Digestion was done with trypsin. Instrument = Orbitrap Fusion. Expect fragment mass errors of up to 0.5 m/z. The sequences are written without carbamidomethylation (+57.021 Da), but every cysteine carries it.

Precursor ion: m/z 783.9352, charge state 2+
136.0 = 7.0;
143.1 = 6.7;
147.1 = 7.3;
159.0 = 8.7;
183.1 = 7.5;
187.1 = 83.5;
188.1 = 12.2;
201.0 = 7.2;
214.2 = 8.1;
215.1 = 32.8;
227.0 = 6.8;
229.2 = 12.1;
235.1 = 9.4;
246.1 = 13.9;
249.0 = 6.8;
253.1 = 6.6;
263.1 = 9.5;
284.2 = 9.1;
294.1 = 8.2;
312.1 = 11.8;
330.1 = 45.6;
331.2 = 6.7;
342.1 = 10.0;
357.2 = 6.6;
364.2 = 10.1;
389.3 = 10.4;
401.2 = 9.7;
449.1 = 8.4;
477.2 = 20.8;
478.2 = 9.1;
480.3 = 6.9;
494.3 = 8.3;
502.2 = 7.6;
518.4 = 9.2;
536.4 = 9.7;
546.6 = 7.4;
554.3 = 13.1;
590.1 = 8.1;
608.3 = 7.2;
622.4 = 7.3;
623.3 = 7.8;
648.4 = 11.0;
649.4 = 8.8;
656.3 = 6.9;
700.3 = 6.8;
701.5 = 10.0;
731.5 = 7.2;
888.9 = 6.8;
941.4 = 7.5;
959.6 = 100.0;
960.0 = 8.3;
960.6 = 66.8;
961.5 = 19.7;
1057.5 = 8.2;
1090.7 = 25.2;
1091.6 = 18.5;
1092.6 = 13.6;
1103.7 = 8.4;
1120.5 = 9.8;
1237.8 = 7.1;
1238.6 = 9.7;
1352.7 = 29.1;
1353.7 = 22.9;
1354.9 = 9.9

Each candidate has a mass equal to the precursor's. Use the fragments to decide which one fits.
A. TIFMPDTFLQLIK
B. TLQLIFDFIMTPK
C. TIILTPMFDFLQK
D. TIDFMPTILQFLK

D

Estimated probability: 99%
Identified fragments: 147.1 y1, 187.1 a2, 215.1 b2, 312.1 b3-H2O, 330.1 b3, 389.3 y3-H2O, 477.2 b4, 478.2 b4 13C, 480.3 y8^2, 518.4 y4-NH3, 590.1 b5-H2O, 608.3 b5, 648.4 y5, 959.6 y8, 1090.7 y9, 1091.6 y9 13C, 1237.8 y10, 1352.7 y11, 1353.7 y11 13C